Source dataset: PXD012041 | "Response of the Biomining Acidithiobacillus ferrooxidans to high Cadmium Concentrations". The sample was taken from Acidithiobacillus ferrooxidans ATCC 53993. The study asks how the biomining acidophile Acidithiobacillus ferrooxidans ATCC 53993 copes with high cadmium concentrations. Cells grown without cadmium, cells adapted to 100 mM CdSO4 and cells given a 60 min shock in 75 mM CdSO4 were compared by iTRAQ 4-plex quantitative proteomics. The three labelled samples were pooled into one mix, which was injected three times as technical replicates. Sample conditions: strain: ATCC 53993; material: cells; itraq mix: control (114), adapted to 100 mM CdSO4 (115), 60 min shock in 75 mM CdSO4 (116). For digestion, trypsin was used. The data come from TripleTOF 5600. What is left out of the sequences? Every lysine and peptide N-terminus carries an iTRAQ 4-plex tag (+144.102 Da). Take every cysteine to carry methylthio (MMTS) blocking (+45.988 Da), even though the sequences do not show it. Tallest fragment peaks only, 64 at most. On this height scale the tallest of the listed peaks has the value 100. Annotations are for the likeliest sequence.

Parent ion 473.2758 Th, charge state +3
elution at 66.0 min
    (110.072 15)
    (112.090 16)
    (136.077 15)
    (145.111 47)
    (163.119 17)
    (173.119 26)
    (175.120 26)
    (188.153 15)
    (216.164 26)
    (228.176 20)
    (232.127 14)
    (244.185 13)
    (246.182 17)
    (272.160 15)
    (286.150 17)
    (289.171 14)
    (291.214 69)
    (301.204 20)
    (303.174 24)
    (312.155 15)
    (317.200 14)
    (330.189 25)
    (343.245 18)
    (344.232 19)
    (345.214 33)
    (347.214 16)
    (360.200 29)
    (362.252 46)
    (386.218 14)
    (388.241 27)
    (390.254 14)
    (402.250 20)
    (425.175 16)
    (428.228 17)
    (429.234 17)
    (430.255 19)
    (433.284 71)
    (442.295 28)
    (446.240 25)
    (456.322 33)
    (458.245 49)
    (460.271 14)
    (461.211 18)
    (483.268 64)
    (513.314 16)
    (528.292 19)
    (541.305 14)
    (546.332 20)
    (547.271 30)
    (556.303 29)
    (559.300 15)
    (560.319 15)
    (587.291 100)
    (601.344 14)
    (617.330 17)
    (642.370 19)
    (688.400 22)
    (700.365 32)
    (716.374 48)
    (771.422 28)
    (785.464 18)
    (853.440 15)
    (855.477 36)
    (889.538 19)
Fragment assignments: 291.214 = y1 +K | 362.252 = y2 +A | 433.284 = y3 +A | 330.189 = b2 +NA | 458.245 = b3 +Q | 587.291 = b4 +E | 700.365 = b5 +L | 771.422 = b6 +A | 173.119 = y2-NH3 2+ | 430.255 = a3 | 145.111 = intact tag
Hits: {"NAQELATIAAK": 0.99}
Molecular formula: C56[13C]6H108N16[15N]2O19 | Calculated monoisotopic mass: 1416.8180 Da | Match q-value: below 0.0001 | Protein: Type I restriction enzyme endonuclease subunit (DN052_08455, A0A2W1KPU1) | Location: 951-961 | Species: Acidithiobacillus ferrooxidans | Order taken from the database: N1-A2, T7-I8